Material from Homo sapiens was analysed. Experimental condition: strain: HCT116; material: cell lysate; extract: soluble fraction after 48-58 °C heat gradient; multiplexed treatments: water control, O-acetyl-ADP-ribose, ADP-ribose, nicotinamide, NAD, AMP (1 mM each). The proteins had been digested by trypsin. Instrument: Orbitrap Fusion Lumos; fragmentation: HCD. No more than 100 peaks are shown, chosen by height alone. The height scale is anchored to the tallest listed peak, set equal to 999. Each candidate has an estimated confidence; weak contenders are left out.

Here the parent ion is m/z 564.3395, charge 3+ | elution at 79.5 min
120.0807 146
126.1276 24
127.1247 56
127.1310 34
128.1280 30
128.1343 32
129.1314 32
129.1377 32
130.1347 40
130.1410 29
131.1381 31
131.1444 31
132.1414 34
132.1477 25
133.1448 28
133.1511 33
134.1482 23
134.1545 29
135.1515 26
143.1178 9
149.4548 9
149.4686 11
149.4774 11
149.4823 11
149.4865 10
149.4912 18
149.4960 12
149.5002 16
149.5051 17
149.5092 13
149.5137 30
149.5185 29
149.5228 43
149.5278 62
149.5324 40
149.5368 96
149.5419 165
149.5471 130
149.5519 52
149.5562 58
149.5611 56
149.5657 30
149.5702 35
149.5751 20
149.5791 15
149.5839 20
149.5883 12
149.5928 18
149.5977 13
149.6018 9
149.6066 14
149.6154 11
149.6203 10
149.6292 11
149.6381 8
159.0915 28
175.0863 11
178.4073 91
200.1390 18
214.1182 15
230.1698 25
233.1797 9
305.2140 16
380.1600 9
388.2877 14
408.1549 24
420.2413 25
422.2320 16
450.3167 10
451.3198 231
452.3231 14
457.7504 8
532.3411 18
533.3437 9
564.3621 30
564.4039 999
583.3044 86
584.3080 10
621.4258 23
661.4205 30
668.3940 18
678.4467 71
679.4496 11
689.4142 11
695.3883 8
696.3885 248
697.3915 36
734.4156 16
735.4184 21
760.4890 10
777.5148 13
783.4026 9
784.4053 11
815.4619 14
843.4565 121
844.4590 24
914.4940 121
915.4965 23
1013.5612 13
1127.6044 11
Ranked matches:
1. (+304.21)-DYLFAVNIK(+304.21) 99%
Elemental formula: C68[13C]14H129N13[15N]4O20
Precursor error: +0.9 ppm
Explained intensity: 42%
Organism: Homo sapiens
Stretches of unproven order: none
Peak annotations: 451.3198 -> y1; 678.4467 -> y3; 777.5148 -> y4; 420.2413 -> b1; 583.3044 -> b2; 696.3885 -> b3; 843.4565 -> b4; 914.4940 -> b5; 1013.5612 -> b6; 1127.6044 -> b7; 661.4205 -> y3-17; 760.4890 -> y4-17; 668.3940 -> a3; 815.4619 -> a4; 214.1182 -> internal VN; 120.0807 -> imm. F; 305.2140 -> whole tag; 126.1276 -> reporter; 127.1247 -> reporter; 127.1310 -> reporter; 128.1280 -> reporter; 128.1343 -> reporter; 129.1314 -> reporter; 129.1377 -> reporter; 130.1347 -> reporter; 130.1410 -> reporter; 131.1381 -> reporter; 131.1444 -> reporter; 132.1414 -> reporter; 132.1477 -> reporter; 133.1448 -> reporter; 133.1511 -> reporter; 134.1482 -> reporter; 134.1545 -> reporter; 135.1515 -> reporter; 452.3231 -> y1 isotope; 584.3080 -> b2 isotope; 679.4496 -> y3 isotope; 697.3915 -> b3 isotope; 844.4590 -> b4 isotope; 915.4965 -> b5 isotope